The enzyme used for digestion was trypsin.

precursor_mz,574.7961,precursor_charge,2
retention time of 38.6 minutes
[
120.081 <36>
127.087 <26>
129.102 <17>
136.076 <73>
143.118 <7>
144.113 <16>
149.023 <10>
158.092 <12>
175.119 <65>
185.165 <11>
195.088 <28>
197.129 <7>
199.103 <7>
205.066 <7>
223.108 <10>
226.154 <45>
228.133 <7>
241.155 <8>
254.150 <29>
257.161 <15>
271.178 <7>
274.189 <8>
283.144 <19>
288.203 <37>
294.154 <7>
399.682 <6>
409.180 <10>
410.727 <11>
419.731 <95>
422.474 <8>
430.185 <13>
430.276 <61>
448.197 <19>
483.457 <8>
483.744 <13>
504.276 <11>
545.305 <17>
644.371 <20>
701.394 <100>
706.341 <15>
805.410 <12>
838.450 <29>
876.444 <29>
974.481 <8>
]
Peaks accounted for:
175.119  y1
274.189  y2
430.276  y4
545.305  y5
644.371  y6
701.394  y7
838.450  y8
419.731  y8^2
448.197  b3
974.481  b9
158.092  y1-NH3
257.161  y2-NH3
410.727  y8-H2O^2
430.185  b3-H2O
283.144  a2
195.088  int HG
294.154  int HGV
409.180  int HGVD
120.081  imm F
136.076  imm Y
ID: FYHGVDGVVR (confidence 99%)
Modifications: none
Elemental formula: C53H77N15O14
Monoisotopic mass: 1147.5774 Da
Error: +0.2 ppm
Cleavages seen: 7 of 9
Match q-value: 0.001
Source protein: ubiquitinyl hydrolase 1 (PTSG_09392, F2UMH7)
Precursor neutral mass: 1147.578 Da
Stretches of unproven order: F1-Y2, G7-V8